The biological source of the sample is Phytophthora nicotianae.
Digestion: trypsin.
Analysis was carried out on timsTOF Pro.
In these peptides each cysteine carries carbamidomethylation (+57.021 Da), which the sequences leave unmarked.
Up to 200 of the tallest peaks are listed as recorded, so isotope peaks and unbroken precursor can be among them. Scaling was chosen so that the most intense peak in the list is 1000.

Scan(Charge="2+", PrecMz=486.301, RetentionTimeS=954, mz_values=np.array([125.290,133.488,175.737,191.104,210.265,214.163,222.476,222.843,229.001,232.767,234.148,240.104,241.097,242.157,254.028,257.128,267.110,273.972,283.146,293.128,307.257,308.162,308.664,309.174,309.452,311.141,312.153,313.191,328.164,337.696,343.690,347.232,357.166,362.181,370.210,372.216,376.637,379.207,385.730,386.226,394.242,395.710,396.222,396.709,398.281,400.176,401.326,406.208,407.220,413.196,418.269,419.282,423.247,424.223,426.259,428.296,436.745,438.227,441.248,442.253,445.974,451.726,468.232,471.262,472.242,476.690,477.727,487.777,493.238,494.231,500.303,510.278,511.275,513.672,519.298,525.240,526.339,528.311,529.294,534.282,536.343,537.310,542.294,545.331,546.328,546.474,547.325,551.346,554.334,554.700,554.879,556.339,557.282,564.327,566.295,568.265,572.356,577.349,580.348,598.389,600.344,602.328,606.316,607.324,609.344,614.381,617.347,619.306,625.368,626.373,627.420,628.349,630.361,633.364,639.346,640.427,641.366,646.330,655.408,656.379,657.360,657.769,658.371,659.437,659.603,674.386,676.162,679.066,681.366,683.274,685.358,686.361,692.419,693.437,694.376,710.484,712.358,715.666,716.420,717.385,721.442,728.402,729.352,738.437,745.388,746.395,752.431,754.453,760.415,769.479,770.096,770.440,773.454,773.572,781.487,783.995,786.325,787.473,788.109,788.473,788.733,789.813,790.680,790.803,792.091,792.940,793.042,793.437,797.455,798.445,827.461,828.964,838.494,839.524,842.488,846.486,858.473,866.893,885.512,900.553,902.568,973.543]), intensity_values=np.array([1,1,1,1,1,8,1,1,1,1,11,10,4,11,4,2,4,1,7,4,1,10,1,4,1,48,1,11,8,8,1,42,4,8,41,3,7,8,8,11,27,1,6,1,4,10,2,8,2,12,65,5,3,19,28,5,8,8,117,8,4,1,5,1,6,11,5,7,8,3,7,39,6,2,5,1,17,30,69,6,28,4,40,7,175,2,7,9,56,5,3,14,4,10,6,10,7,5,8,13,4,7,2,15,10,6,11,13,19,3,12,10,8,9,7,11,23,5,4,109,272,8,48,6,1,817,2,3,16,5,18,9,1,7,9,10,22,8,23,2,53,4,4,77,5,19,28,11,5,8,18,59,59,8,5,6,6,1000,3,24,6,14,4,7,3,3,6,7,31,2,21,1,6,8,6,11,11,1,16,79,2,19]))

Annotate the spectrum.
y2 +SK (234.148), y3 +I (347.232), y4 +A (418.269), y5 +Q (546.328), y6 +Q (674.386), y6 2+ (337.696), y7 +I (787.473), y7 2+ (394.242), y8 +L (900.553), b5 (554.334), b6 +A (625.368), y5-H2O (528.311), y5-NH3 (529.294), y6-H2O (656.379), y6-NH3 (657.360), y7-NH3 (770.440), y7-NH3 2+ (385.730), b5-NH3 (537.310), b7-NH3 (721.442), a5 (526.339), internal QQ (257.128), internal QAI (313.191), internal QQA (328.164), internal IQQ (370.210), internal IQQA (441.248), internal IQQA M+1 (442.253), b6 M+1 (626.373), y7 M+1 (788.473)

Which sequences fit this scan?
ALIQQAISK
ID confidence: secure, 99%
Runners-up: nothing close